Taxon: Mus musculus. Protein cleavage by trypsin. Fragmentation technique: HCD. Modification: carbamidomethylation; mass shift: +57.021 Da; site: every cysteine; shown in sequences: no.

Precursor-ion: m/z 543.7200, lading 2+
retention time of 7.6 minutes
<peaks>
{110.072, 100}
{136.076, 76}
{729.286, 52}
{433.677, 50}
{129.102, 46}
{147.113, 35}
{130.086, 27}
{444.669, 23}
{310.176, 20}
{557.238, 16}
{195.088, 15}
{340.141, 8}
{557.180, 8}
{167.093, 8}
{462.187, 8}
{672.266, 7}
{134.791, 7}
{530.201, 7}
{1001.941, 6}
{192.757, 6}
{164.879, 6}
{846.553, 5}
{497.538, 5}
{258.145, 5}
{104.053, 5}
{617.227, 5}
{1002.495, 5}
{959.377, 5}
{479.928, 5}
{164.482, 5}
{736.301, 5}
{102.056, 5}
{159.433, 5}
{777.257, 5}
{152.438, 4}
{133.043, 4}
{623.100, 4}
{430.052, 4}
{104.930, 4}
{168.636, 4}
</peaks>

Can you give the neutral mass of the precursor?
1085.425 Da; that is (m/z − 1.00728) times 2.

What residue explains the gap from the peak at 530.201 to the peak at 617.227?
Observed 87.026, residue mass 87.032, matched to serine (S).

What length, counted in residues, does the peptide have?
Its length is 9 residues.

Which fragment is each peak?
110.072  imm H
129.102  y1-18
130.086  y1-17
133.043  imm C(cam)
136.076  imm Y
147.113  y1
167.093  internal GH-28
195.088  internal GH
310.176  y2
340.141  b3-18
433.677  y7^2
462.187  y8^2
530.201  b5
557.238  y4
617.227  b6
672.266  y5
729.286  y6
777.257  b7

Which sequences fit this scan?
YGHGDSCYK
Confidence: near certain

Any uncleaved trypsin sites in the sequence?
None were missed.